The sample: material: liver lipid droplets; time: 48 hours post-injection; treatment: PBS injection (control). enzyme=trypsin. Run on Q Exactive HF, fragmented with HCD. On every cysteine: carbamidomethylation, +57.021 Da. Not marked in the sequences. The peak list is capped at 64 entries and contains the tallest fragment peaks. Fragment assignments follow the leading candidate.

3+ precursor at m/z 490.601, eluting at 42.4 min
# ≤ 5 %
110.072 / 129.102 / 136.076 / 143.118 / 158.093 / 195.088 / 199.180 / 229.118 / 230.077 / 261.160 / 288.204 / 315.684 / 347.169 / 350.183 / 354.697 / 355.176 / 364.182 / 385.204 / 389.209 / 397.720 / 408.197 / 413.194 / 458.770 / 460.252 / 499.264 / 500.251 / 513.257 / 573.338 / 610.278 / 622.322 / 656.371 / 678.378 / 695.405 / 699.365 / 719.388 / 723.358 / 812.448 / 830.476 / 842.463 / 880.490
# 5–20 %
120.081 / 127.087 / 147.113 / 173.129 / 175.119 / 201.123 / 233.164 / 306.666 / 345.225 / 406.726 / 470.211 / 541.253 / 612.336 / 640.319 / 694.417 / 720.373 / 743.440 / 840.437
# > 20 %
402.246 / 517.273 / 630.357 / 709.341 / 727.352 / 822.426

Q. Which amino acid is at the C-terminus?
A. Arginine, written R.

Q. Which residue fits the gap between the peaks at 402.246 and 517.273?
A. The peaks are 115.027 apart, matching aspartate (D) with residue mass 115.027.

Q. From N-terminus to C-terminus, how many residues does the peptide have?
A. It has 15 residues.

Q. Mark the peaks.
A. [(175.119, "y_1"), (288.204, "y_2"), (345.225, "y_3"), (402.246, "y_4"), (517.273, "y_5"), (630.357, "y_6"), (315.684, "y_6++"), (743.440, "y_7"), (830.476, "y_8"), (413.194, "b_4"), (470.211, "b_5"), (541.253, "b_6"), (640.319, "b_7"), (727.352, "b_8"), (364.182, "b_8++"), (840.437, "b_9"), (158.093, "y_1-NH3"), (499.264, "y_5-H2O"), (500.251, "y_5-NH3"), (709.341, "b_8-H2O"), (355.176, "b_8-H2O++"), (822.426, "b_9-H2O"), (513.257, "a_6"), (173.129, "SL-CO internal"), (195.088, "GH internal"), (201.123, "SL internal"), (229.118, "LD internal"), (230.077, "DGG internal"), (110.072, "imm. H"), (120.081, "imm. F")]

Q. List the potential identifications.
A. AFGHGAVSLLDGGLR
ID confidence: 99%
Lower-ranked matches: nothing close

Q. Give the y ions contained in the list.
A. y1, y2, y3, y4, y5, y6, y7 and y8.

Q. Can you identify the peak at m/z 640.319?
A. Peak m/z 640.319 -> b_7: the first 7 residues (AFGHGAV), charge 1+.